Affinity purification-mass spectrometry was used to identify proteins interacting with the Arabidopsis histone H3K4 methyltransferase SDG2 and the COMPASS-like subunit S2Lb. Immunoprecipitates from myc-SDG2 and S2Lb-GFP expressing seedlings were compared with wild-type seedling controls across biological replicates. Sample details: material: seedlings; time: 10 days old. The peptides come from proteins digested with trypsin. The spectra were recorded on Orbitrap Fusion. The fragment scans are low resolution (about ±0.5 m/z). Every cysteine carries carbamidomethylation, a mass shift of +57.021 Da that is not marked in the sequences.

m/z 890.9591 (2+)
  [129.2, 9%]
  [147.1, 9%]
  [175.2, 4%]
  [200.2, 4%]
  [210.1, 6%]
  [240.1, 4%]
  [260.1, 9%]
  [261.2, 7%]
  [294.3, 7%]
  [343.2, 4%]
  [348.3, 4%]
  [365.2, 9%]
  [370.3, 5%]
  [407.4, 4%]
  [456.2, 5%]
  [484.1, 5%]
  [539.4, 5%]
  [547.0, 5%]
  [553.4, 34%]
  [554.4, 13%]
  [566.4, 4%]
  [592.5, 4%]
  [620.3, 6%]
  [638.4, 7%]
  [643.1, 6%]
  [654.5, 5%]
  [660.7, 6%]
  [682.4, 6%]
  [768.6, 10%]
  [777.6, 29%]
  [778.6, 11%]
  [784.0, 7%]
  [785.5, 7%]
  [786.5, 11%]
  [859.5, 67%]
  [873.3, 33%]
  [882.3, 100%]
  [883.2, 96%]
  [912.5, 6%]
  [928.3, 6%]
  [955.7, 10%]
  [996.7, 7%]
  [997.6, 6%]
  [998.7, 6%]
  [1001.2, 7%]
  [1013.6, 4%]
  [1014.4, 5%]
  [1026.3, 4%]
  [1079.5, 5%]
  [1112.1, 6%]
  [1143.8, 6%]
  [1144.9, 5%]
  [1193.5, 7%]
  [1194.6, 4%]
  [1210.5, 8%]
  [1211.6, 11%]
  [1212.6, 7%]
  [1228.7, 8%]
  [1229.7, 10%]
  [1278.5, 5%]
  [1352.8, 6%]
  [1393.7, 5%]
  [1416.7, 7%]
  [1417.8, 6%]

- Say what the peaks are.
  - y1, 147.1
- y2, 260.1
- y4, 456.2
- y5, 553.4
- y6, 682.4
- y10, 996.7
- y11, 1143.8
- y13, 1416.7
- y14^2+, 777.6
- b3, 365.2
- b5, 638.4
- b6, 785.5
- b8, 955.7
- b11, 1228.7
- y1-H2O, 129.2
- b2-H2O, 210.1
- b3-NH3, 348.3
- b5-H2O, 620.3
- b11-H2O, 1210.5
- b11-NH3, 1211.6
- a2, 200.2
- y14-H2O^2+ or b6-NH3, 768.6
- prec-H2O^2+, 882.3
- y5 isotope, 554.4
- y10 isotope, 997.6
- y11 isotope, 1144.9
- b11-NH3 isotope, 1212.6
- y13 isotope, 1417.8

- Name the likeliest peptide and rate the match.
  QVHSWM(+15.99)GLGSEPPVIK
Confidence: 99%

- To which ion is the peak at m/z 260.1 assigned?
  The ion y2 accounts for m/z 260.1: the last 2 residues (IK), charge 1+.

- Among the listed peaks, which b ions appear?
  b3, b5, b6, b8 and b11.

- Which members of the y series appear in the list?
  y1, y2, y4, y5, y6, y10, y11, y13 and y14.